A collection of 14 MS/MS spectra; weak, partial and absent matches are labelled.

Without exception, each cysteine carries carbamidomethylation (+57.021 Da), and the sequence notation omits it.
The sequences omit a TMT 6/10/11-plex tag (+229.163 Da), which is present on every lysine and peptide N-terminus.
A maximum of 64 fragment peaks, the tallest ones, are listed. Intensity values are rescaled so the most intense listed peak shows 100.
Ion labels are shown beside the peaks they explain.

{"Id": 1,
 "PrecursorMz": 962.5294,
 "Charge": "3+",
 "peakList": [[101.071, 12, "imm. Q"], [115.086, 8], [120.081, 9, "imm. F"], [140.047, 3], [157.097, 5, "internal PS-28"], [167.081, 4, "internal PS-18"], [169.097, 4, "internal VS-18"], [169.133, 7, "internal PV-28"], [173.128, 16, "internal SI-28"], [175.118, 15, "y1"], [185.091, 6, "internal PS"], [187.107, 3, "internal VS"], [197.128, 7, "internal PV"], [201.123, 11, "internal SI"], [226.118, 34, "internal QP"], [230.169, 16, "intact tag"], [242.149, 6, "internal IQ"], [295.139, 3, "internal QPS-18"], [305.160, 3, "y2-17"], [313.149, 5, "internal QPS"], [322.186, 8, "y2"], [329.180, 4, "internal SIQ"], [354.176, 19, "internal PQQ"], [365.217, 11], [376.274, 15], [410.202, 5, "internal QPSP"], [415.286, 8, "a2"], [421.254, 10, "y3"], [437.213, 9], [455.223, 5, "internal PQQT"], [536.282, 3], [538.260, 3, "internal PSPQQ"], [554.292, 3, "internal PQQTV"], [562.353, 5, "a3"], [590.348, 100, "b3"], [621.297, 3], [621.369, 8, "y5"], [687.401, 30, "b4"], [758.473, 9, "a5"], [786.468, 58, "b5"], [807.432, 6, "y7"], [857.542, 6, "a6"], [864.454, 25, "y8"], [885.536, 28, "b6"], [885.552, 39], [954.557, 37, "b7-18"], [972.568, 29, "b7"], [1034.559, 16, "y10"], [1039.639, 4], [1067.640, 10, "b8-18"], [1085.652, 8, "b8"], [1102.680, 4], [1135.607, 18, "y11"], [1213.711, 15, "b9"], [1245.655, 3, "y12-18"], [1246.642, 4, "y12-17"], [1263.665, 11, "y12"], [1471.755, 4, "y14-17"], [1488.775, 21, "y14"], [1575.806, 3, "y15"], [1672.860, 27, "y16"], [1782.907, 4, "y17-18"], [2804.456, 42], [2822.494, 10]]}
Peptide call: NVFPVVSIQPSPQQTVAGGETVVFR
Confidence: 99%
Chemical formula: C128[13C]4H210N33[15N]O38 | Precursor error: +0.5 ppm | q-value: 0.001 | Protein match: Perl (perl, A0A0F6QLW1)

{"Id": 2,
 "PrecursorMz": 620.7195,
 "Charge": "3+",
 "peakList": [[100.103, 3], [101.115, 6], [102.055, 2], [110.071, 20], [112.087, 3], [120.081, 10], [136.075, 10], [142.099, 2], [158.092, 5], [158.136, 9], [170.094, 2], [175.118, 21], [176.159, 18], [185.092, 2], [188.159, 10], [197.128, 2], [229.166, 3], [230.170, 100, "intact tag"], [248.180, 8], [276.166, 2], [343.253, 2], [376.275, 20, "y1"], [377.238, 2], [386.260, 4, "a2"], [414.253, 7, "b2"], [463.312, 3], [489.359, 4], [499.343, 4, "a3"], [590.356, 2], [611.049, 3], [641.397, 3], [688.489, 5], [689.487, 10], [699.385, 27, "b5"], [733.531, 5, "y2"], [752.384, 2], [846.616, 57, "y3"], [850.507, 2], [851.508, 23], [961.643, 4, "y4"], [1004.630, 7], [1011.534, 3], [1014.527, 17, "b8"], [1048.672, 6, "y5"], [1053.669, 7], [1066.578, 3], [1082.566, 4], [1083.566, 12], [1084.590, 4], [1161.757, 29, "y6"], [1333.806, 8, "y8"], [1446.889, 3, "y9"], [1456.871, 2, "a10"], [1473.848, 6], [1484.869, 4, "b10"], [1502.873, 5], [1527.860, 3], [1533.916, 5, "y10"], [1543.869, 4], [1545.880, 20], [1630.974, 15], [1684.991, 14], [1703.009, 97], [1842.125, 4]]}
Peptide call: PSLGDLSDLKK
Confidence: 99%
Chemical formula: C75[13C]12H149N16[15N]3O24 | Precursor error: +1.6 ppm | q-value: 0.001 | Protein match: Sorting nexin-8 (NEMVEDRAFT_v1g248001, A7SXR2)

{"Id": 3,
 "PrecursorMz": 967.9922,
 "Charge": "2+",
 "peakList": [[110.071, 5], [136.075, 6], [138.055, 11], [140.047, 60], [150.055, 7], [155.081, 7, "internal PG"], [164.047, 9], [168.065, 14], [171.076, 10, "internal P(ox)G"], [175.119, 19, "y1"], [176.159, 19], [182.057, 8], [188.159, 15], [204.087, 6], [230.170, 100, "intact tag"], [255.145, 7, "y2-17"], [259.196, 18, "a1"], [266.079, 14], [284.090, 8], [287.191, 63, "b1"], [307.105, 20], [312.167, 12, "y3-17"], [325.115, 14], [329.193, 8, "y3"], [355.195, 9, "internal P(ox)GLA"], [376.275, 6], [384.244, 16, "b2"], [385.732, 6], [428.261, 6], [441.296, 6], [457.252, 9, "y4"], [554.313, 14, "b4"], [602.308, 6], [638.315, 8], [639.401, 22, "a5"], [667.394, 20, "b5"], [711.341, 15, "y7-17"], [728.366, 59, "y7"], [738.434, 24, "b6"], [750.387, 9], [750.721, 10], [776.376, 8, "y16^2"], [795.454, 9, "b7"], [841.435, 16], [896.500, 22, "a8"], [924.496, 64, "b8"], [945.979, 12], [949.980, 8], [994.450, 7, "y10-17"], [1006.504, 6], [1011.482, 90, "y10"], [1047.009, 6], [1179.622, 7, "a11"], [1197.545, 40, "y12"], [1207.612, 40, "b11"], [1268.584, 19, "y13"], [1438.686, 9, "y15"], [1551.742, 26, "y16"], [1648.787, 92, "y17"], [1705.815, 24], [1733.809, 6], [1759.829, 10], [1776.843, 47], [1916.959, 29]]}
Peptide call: GPP(ox)GLAGEPGEP(ox)GTQGPR
Confidence: 75%
Not ruled out: other, 25%

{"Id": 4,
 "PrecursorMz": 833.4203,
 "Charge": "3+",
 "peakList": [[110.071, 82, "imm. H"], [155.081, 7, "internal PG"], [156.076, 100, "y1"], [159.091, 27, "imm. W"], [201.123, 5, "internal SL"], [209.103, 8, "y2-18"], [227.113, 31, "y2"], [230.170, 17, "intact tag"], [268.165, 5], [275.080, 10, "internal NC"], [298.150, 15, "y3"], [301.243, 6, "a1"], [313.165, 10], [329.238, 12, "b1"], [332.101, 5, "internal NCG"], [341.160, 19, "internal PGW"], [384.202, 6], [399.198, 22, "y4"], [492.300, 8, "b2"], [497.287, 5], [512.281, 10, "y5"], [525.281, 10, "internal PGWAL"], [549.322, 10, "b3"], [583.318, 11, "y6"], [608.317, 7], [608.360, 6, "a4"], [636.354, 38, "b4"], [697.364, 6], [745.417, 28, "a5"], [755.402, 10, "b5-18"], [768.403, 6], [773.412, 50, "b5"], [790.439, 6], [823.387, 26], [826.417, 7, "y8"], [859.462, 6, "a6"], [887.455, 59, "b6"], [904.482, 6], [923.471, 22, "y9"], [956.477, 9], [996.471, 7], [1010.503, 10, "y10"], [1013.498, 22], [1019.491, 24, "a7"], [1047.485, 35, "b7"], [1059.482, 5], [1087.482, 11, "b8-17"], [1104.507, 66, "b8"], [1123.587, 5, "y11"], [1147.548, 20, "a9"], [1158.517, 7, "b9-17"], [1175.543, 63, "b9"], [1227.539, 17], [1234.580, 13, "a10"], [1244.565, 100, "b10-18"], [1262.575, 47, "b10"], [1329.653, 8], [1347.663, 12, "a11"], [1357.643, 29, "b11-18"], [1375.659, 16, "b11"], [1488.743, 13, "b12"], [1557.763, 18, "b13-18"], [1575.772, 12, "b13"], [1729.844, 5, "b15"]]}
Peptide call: VYGSHNCGASLLSPGWALTAAH
Confidence: 99%
Chemical formula: C108[13C]4H169N30[15N]O32S | Precursor error: +0.6 ppm | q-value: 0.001 | Protein match: Peptidase S1 domain-containing protein (NEMVEDRAFT_v1g199428, A7RMT5)

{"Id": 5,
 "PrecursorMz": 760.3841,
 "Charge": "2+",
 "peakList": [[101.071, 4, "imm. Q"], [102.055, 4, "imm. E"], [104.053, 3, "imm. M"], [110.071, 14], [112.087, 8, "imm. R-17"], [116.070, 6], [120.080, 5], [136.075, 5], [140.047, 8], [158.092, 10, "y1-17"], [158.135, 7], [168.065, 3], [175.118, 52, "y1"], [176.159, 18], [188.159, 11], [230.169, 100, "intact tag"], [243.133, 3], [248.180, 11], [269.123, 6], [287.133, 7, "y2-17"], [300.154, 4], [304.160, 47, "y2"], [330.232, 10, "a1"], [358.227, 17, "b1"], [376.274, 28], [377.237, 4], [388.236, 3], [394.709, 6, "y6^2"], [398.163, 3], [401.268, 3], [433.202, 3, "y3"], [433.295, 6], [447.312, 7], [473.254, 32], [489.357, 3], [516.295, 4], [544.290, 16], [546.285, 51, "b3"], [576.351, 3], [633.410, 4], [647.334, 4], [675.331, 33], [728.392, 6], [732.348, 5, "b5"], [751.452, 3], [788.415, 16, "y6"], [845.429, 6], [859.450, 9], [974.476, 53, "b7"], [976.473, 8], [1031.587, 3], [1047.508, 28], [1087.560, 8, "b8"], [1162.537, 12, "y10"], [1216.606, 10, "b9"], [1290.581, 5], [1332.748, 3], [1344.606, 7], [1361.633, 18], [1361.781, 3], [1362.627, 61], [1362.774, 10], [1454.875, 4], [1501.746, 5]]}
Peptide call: QMGGEELLEER
Confidence: 55%
Not ruled out: QMGGELELEER, 20%; other, 25%
Two adjacent residues could be the other way round.

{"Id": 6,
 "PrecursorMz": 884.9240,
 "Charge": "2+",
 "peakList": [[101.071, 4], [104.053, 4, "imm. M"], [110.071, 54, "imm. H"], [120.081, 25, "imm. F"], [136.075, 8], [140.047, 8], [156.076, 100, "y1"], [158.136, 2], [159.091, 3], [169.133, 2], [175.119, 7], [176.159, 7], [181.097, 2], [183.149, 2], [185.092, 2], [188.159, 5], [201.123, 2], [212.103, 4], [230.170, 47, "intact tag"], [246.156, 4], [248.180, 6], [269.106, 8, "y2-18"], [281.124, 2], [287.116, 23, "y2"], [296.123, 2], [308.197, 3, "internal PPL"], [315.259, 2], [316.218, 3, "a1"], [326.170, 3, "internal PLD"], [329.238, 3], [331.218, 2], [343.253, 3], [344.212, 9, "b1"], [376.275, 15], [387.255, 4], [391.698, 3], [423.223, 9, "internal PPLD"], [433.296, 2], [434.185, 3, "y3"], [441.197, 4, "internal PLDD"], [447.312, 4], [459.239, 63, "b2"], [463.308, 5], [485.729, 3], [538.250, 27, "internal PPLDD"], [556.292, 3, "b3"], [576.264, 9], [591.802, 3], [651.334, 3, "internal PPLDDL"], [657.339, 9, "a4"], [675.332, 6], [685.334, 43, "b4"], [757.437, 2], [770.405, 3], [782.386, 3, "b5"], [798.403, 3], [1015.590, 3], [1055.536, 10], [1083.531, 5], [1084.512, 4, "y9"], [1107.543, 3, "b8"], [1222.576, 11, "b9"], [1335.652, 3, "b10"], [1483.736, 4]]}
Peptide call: NDPEPPLDDLFMH
Confidence: 99%
Chemical formula: C76[13C]4H118N17[15N]O25S | Precursor error: -0.4 ppm | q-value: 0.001 | Protein match: Pyruvate dehydrogenase E1 component subunit alpha (NEMVEDRAFT_v1g233533, A7SRY1)

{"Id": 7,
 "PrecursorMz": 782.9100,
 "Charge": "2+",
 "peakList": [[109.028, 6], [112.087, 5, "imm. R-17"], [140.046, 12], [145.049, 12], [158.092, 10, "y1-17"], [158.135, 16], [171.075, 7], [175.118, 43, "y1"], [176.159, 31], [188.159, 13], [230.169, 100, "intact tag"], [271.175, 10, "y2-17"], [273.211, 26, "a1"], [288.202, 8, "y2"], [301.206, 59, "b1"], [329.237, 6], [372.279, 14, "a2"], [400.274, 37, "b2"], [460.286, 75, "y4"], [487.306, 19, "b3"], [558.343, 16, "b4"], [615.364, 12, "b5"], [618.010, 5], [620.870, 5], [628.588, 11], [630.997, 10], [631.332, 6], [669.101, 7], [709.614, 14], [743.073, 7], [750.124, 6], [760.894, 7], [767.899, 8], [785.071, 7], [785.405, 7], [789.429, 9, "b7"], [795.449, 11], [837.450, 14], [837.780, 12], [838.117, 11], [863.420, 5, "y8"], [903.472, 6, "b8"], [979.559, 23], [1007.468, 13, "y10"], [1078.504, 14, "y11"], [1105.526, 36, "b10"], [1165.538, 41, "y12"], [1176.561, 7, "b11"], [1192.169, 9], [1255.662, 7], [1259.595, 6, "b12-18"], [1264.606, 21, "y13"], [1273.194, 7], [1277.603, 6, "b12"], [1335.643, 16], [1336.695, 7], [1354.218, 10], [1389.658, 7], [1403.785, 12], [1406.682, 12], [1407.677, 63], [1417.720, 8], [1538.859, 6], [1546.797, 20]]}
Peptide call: AVSAGSSNSDATLR
Confidence: 99%
Chemical formula: C60[13C]4H110N19[15N]O25 | Precursor error: -0.1 ppm | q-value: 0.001 | Protein match: VWFA domain-containing protein (NEMVEDRAFT_v1g207953, A7S7E3)

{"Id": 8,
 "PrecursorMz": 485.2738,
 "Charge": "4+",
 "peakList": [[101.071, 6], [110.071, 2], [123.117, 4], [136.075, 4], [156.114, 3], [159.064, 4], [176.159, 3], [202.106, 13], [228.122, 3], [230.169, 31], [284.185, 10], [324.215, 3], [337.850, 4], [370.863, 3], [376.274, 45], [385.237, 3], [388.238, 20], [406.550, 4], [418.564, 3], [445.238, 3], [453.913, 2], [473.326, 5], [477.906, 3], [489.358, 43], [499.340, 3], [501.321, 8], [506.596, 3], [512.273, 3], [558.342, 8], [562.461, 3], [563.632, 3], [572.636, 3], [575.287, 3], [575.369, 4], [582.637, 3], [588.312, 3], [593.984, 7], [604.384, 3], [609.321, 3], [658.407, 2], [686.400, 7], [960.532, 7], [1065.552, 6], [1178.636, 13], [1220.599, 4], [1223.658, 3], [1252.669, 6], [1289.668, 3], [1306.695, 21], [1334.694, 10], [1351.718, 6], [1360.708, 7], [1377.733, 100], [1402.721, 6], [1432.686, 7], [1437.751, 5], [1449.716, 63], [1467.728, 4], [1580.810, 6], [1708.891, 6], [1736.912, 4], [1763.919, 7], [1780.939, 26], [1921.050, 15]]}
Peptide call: no peptide assigned

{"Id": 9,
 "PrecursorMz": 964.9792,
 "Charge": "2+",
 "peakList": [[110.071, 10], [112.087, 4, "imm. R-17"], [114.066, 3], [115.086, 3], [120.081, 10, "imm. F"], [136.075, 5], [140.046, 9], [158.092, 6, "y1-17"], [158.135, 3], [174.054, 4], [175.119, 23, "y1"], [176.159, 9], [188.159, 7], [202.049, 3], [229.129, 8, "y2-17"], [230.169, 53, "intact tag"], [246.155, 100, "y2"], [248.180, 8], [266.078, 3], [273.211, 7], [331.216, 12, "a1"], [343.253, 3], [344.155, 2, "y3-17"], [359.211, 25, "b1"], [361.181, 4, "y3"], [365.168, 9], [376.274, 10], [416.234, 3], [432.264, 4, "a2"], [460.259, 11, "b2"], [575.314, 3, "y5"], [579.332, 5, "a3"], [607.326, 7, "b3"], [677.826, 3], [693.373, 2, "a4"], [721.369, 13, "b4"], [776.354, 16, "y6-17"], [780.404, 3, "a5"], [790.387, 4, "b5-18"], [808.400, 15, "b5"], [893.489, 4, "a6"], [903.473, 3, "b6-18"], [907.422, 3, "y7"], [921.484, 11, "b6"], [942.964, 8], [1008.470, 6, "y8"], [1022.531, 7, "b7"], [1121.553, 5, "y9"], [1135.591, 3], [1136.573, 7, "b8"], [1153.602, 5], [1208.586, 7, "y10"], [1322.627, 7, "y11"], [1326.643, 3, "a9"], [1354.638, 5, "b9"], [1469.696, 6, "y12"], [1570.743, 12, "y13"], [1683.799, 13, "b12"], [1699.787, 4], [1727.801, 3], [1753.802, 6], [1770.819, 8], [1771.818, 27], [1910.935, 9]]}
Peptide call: ETFNSLTNW(diox)LTDAR
Confidence: 90%
Chemical formula: C81[13C]4H130N21[15N]O29 | Precursor error: -2.1 ppm | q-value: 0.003 | Protein match: small monomeric GTPase (NEMVEDRAFT_v1g236786, A7RZT6)

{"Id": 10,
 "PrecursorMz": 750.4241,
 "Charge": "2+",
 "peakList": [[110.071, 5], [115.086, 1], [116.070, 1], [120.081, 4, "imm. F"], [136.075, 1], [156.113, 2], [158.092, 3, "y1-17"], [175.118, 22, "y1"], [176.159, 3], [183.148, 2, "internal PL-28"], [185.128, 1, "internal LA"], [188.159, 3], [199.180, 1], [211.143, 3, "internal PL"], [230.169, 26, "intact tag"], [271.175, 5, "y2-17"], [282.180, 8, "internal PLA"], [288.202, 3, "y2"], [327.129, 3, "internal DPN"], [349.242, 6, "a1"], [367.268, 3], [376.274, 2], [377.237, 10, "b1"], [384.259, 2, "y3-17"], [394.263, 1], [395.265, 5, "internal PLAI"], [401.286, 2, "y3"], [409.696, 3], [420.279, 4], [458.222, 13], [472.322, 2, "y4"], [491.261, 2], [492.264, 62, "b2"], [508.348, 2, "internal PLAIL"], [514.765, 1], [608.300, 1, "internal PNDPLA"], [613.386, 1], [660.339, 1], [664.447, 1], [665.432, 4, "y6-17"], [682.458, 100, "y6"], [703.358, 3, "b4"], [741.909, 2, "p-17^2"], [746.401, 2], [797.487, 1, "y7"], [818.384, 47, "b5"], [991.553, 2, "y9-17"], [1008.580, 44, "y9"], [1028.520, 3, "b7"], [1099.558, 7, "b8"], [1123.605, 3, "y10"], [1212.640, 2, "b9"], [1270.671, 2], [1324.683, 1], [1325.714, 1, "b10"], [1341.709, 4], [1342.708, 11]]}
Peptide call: FDPNDPLAILR
Confidence: 99%
Chemical formula: C66[13C]4H111N16[15N]O19 | Precursor error: -0.7 ppm | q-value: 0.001

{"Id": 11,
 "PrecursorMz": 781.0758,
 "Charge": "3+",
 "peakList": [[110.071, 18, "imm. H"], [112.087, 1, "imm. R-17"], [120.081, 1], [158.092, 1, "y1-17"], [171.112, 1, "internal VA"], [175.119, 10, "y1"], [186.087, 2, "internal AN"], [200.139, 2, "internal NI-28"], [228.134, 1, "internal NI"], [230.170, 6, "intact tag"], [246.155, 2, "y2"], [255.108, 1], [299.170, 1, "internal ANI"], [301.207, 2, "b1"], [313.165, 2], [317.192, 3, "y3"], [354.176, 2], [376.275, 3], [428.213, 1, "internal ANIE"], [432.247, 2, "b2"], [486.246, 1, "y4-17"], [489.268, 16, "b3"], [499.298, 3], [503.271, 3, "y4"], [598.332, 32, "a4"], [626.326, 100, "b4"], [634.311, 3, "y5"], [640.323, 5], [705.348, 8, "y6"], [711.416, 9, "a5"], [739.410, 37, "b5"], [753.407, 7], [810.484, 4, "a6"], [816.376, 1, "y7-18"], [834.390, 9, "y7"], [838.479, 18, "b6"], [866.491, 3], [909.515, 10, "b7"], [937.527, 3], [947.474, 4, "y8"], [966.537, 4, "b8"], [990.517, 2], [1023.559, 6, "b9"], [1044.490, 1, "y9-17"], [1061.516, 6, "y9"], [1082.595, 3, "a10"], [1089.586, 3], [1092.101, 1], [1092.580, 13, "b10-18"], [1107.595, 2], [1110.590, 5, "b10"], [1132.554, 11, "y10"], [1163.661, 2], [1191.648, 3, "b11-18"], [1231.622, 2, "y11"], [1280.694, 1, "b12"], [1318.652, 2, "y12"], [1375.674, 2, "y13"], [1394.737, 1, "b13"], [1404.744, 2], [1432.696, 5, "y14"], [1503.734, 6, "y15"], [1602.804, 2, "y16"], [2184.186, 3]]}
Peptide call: AMGHIVAGGSVANIEAMWAAR
Confidence: 75%
Not ruled out: other, 25%

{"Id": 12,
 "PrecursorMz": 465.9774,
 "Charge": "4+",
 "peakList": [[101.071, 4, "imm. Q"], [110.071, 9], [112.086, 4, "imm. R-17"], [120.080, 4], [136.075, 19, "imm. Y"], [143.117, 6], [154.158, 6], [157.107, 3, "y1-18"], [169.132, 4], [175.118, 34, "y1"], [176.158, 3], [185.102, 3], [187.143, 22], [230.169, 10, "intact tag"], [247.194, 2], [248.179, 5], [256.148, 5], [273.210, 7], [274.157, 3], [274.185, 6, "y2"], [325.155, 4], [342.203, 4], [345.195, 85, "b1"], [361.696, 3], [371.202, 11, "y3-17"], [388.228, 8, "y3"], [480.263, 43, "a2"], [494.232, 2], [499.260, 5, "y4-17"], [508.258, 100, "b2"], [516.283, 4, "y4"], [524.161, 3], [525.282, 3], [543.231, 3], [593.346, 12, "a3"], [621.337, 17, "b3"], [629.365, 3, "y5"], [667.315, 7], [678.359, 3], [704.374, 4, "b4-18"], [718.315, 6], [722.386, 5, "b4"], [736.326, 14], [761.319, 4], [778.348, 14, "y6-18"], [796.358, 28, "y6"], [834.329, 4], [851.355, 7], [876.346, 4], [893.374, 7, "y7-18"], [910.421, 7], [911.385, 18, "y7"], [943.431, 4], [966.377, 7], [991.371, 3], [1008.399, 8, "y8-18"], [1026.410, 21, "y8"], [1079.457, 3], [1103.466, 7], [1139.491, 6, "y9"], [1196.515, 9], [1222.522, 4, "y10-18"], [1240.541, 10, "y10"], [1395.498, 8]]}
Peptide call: DYITIDDELQNVR with a potassium ion in place of a proton (+37.956 Da); the site is not settled
Confidence: 90%
Protein match: Uncharacterized protein (NEMVEDRAFT_v1g246748, A7SQE6)

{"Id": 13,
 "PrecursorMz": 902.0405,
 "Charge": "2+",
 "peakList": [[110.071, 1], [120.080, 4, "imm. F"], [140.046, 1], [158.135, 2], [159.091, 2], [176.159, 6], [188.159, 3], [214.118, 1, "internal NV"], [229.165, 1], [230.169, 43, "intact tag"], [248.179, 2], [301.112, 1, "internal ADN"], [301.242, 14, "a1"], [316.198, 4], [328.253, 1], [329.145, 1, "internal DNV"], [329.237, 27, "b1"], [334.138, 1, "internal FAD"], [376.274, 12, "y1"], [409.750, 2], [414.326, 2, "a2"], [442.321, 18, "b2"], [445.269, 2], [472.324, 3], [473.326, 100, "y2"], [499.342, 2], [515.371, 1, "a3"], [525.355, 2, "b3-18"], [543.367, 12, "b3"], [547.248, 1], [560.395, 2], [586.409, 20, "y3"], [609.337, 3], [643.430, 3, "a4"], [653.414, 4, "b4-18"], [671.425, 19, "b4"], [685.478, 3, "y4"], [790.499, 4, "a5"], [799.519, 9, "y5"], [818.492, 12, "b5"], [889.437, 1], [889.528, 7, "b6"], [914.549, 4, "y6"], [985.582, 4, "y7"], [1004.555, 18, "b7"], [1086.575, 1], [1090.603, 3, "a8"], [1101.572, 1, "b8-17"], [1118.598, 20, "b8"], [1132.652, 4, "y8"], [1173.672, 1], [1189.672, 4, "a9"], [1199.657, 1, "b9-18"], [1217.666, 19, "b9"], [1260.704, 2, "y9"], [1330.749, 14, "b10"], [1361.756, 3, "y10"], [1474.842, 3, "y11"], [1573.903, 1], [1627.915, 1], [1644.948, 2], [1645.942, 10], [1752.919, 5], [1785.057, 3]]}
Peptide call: VLTQFADNVLPK
Confidence: 99%
Chemical formula: C78[13C]8H141N17[15N]2O22 | Precursor error: -2.4 ppm | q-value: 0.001 | Protein match: SCP domain-containing protein (NEMVEDRAFT_v1g214210, A7SLP0)

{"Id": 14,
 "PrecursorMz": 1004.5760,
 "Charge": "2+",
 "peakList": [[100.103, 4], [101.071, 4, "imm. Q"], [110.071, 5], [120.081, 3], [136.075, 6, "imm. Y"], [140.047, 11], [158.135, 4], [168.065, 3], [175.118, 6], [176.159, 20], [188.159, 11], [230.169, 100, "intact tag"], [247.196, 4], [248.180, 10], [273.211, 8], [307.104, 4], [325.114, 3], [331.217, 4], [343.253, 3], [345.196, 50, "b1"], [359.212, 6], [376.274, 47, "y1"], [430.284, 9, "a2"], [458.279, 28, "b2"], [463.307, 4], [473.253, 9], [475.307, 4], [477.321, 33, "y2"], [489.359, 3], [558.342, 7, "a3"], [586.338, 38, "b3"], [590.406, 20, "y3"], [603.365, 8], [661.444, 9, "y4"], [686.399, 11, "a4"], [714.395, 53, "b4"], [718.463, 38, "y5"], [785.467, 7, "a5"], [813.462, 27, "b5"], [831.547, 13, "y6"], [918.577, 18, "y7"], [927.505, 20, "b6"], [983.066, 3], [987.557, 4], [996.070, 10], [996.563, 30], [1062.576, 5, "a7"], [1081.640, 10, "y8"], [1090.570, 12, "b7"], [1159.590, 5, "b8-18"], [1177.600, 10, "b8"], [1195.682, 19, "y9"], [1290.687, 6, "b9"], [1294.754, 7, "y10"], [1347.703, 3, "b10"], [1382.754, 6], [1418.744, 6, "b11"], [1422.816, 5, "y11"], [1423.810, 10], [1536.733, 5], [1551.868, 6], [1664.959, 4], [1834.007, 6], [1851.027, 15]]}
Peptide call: N(deam)LQQVNYSIGALTK
Confidence: 99%
Chemical formula: C84[13C]8H152N20[15N]2O27 | Precursor error: -1.6 ppm | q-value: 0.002

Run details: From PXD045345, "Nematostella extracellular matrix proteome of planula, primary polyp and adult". Sample source (organism): Nematostella vectensis. Enzymatic digestion was performed using trypsin. Recorded on Q Exactive.